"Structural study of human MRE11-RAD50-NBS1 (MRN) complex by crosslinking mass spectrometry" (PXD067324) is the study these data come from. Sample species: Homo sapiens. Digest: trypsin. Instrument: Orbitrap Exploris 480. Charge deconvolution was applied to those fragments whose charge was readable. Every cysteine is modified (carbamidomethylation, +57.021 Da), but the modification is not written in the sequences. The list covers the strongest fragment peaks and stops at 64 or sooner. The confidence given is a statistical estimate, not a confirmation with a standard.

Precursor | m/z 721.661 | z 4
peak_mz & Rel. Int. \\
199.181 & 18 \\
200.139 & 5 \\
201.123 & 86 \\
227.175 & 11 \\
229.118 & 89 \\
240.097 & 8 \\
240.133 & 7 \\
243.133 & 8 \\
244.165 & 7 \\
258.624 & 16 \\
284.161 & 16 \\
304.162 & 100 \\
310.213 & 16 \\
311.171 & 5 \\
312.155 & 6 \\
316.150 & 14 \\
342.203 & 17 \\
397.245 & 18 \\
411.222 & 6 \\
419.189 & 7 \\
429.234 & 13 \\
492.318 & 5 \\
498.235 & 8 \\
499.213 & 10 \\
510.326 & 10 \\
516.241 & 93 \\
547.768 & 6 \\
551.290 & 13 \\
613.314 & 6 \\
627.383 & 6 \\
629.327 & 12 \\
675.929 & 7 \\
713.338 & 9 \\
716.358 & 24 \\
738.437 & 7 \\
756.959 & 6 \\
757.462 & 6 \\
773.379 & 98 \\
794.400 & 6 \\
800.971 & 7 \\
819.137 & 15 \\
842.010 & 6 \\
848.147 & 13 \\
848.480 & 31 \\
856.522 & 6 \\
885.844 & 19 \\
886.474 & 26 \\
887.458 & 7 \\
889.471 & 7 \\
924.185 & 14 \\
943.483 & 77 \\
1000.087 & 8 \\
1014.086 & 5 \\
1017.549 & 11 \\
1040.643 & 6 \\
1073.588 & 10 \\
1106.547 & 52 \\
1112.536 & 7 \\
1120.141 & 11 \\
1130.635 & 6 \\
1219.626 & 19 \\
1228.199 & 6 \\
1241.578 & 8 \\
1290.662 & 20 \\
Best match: IDISPVLLQKGSTKIALYGLGSIPDER
How sure: very strong
Molecular formula: C130H219N33O40
Theoretical neutral mass: 2882.6117 Da
Intensity explained: 79%
Backbone bonds with an ion: 15 of 26
Source protein: Double-strand break repair protein MRE11 (MRE11, P49959)
Protein positions: 162-188
Taxon: Homo sapiens
Measured neutral mass: 2882.615 Da
Order not fixed by the main ion series: P5-L7, L8-I15, G19-L20, E26-R27
Fragment ions:
- y2, 304.162
- y3, 419.189
- y4, 516.241
- y4^2, 258.624
- y5, 629.327
- y6, 716.358
- y7, 773.379
- y9, 943.483
- y10, 1106.547
- y11, 1219.626
- y12, 1290.662
- y20^2, 1073.588
- y23^2, 1228.199
- y23^3, 819.137
- y24^3, 848.147
- y25^3, 885.844
- y26^3, 924.185
- b2, 229.118
- b3, 342.203
- b4, 429.234
- b7, 738.437
- y4-H2O, 498.235
- y4-NH3, 499.213
- b4-H2O, 411.222
- a2, 201.123
- LL-CO internal, 199.181
- LL internal, 227.175
- SPV internal, 284.161
- PVL internal, 310.213
- DIS internal, 316.150
- ISPV internal, 397.245
- y24^3 M+1, 848.480